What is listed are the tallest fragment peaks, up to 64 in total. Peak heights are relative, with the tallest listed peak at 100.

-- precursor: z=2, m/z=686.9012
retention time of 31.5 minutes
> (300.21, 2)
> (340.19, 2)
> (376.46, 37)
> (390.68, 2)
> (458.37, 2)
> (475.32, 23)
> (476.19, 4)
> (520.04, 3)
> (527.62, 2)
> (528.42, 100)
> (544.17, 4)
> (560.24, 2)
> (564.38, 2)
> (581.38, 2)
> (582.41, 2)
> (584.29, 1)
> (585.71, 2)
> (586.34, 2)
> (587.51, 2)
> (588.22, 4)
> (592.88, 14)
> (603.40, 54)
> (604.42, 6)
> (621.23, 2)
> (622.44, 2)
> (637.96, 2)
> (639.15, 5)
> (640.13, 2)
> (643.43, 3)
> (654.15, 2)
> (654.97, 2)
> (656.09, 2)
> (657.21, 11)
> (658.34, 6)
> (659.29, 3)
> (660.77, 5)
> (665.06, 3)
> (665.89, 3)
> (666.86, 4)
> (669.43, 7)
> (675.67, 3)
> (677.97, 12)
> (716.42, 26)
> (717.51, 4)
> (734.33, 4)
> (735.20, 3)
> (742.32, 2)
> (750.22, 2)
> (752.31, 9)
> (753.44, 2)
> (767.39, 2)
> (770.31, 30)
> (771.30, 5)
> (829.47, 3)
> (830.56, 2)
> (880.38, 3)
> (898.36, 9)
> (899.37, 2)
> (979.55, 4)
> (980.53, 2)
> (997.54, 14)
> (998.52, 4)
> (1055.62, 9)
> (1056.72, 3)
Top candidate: STEPELIQVK(+229.16)
Posterior probability: 0.99
Modified residues: a TMT 6/10/11-plex tag on K10
Intensity explained: 81%
Backbone bonds with an ion: 8 of 9
Taxon: Homo sapiens
Fragment matches:
- y_1, 376.46
- y_2, 475.32
- y_2 isotope, 476.19
- y_7++, 528.42
- b_5, 544.17
- y_8++, 592.88
- y_3, 603.40
- y_3 isotope, 604.42
- y_9++, 643.43
- b_6, 657.21
- b_6 isotope, 658.34
- p-H2O++, 677.97
- y_4, 716.42
- y_4 isotope, 717.51
- a_7, 742.32
- b_7-H2O, 752.31
- b_7-H2O isotope, 753.44
- b_7, 770.31
- b_7 isotope, 771.30
- y_5, 829.47
- b_8-H2O, 880.38
- b_8, 898.36
- b_8 isotope, 899.37
- b_9-H2O, 979.55
- b_9, 997.54
- b_9 isotope, 998.52
- y_7, 1055.62
- y_7 isotope, 1056.72

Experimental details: The origin of the sample is Homo sapiens. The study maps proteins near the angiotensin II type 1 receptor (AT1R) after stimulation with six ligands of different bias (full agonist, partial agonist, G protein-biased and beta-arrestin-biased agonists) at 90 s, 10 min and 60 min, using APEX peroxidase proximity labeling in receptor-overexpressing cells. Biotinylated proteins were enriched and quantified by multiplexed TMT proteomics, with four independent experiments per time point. Recorded for this sample: material: cells (streptavidin-enriched proximity-labeled proteins); genotype: doxycycline-inducible AT1R-APEX overexpression; extract: biotin-streptavidin enrichment; method: TMT multiplexed labeling, Orbitrap. The sample was digested using trypsin. Tandem mass spectra were obtained by CID. Low-resolution MS/MS; allow 0.5 m/z on fragment masses.